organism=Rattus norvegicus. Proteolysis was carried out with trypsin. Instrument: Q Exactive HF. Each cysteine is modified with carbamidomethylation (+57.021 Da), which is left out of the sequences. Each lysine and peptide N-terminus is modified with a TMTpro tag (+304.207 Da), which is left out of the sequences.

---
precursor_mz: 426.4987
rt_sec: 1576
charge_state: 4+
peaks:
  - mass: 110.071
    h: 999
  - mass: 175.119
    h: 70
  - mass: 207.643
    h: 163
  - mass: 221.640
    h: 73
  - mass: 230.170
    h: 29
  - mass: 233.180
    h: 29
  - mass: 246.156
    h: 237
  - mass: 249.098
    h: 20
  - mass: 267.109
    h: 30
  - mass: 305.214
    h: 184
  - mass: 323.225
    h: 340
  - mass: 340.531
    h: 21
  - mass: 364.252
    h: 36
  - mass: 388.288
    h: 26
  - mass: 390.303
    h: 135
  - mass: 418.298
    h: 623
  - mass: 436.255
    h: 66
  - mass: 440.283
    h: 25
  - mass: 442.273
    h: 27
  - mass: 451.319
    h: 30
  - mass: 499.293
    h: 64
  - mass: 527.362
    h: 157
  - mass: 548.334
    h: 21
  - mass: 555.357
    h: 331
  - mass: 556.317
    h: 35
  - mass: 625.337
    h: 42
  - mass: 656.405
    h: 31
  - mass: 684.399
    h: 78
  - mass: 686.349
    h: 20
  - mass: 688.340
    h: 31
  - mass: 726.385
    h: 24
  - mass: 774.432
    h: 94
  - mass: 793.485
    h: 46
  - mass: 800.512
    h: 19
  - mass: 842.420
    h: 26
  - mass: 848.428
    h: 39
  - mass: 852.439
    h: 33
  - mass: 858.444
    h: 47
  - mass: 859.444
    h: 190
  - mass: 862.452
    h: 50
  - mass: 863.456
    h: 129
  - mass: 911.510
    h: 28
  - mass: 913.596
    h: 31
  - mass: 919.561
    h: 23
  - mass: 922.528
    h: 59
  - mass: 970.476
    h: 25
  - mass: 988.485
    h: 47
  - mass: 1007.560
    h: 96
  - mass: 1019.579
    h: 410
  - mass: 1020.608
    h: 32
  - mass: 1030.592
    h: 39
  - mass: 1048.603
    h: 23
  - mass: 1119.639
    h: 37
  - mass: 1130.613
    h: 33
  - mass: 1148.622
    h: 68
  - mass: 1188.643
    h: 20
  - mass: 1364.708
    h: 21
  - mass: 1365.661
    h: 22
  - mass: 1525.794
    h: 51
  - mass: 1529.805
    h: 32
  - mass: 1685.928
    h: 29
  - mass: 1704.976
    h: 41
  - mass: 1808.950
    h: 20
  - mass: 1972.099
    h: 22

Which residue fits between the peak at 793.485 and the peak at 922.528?
They sit 129.043 apart, and that matches glutamate (E) (residue mass 129.043).

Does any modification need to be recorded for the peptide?
Yes. To report: deamidation on N7.

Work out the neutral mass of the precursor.
The neutral mass is 1701.966 Da, from (m/z − 1.00728) × 4.

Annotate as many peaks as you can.
y1 +R	175.119
y2 +A	246.156
y4 +KN[Deamidated]	793.485
y5 +E	922.528
y6 +P	1019.579
y6^3+	340.531
y7 +E	1148.622
b1 +L	418.298
b2 +H	555.357
b3 +E	684.399
y7-18	1130.613
a1	390.303
a2	527.362
a3	656.405
internal-HE-18	249.098
internal-HE	267.109
internal-KN[Deamidated]	548.334
internal-PEKN[Deamidated]	774.432
imm. H	110.071
tag ion	305.214

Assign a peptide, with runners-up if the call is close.
LHEPEKN[Deamidated]AR
Match confidence: confident, 99%

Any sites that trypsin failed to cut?
Yes, 1: after K6.

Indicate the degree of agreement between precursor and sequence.
Calculation gives m/z 426.4988, hence an error of -0.1 ppm.

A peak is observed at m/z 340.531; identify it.
The m/z 340.531 peak is y6^3+, meaning the last 6 residues (PEKNAR), charge 3+.

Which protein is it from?
Tyrosine-protein phosphatase non-receptor type substrate 1 (Sirpa, P97710), residues 412 to 420 (other genes whose proteins hold it: 1).